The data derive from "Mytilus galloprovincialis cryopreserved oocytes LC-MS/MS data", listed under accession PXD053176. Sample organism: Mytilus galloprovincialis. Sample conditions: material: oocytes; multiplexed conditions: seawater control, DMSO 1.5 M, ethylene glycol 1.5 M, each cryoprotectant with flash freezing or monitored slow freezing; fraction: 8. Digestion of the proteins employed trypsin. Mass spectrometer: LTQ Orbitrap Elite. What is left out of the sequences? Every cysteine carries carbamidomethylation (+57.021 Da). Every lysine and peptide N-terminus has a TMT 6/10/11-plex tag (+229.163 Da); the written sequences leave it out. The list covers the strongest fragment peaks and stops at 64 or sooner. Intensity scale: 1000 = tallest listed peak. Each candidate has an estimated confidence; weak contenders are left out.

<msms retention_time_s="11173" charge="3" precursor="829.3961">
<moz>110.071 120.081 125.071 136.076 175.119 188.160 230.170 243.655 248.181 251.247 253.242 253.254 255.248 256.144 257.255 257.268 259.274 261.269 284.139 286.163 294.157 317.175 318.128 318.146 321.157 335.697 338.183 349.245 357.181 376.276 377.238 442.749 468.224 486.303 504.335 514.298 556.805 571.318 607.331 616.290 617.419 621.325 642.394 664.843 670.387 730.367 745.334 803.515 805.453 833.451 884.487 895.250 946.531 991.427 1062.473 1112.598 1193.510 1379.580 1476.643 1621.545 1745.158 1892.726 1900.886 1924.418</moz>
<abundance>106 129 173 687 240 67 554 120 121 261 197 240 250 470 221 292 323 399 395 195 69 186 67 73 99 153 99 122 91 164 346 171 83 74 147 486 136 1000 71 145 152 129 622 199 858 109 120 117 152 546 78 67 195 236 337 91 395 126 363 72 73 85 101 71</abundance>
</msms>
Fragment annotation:
immonium H	110.07
immonium F	120.08
immonium Y	136.08
y1+	175.12
tag ion	230.17
b3++	286.16
HGV internal	294.16
y2-NH3+	321.16
b4++	335.70
y2+	338.18
a1+	349.25
b1+	377.24
y3-NH3+	468.22
a2+	486.30
b2+	514.30
b3+	571.32
y4+	616.29
a4+	642.39
b4+	670.39
y5+	745.33
a5+	805.45
b5+	833.45
b6+	946.53
y9-CH4SO+	1193.51
y11-CH4SO+	1476.64
Best match: FHGVYLPWM[Oxidation]AYMEMFYR, favoured, 65% / FHGVYLPWMAYM[Oxidation]EMFYR, outside chance, 35%
Source protein: Vitellogenin (MGAL_10B083961, A0A8B6F3S5) | Organism: Mytilus galloprovincialis | Neutral mass: 2485.166 Da